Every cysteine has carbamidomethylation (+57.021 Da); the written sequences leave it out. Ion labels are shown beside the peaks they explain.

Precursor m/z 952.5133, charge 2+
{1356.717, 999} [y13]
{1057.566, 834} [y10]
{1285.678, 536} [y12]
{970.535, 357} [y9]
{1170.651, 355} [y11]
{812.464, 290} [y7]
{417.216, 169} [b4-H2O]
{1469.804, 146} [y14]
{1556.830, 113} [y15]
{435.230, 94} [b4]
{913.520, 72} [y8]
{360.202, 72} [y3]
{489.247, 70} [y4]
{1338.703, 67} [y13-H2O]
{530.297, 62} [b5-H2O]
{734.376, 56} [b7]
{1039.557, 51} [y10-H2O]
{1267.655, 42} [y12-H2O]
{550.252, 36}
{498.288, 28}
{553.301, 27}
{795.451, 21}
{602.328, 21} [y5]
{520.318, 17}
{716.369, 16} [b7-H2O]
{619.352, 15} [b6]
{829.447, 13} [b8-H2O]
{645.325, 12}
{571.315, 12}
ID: AIYSIADISGTPLIEGQR, probability 0.99
Elemental formula: C84H138N22O28
Theoretical neutral mass: 1903.0051 Da
Share of listed intensity explained: 97%
Cleavages seen: 12 of 17
Measured neutral mass: 1903.012 Da

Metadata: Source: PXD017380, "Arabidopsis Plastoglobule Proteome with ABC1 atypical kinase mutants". The analysed material came from Arabidopsis thaliana. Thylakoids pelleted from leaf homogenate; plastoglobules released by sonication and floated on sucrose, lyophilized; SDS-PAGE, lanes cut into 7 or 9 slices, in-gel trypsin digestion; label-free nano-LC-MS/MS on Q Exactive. The sample: strain: Col-0; time: 2.5 weeks growth; medium: soil, 16 hour photoperiod. Digestion: trypsin. Mass spectrometer used: Q Exactive.